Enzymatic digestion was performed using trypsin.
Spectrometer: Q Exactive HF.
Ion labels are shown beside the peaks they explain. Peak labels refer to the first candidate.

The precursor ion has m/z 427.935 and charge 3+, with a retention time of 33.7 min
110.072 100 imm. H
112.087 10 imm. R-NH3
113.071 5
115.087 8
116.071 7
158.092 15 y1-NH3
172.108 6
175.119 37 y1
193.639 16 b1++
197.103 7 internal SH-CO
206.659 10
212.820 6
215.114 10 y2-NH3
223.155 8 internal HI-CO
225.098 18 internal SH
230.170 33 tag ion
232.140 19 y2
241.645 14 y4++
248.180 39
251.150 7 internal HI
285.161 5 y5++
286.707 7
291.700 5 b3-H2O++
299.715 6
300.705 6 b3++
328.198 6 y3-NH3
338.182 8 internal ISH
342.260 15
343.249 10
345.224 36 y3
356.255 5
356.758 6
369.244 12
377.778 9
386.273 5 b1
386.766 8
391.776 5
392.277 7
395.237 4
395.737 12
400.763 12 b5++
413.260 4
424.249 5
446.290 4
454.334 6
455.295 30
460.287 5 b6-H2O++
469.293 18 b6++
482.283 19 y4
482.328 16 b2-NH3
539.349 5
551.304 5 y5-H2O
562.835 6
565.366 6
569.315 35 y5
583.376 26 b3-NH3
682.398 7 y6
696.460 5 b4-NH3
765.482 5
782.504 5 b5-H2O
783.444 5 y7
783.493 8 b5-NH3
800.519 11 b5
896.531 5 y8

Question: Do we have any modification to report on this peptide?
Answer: Yes. The peptide carries the following: a TMT 6/10/11-plex tag on the N-terminus.

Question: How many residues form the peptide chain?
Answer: Length: 9 residues.

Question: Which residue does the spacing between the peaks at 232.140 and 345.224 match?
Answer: The residue matching the gap of 113.084 is leucine or isoleucine (L/I), residue mass 113.084.

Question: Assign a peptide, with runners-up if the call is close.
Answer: (tmt)-RITISHIGR, probability 99%

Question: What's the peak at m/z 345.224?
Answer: Peak m/z 345.224 -> y3: the last 3 residues (IGR), charge 1+.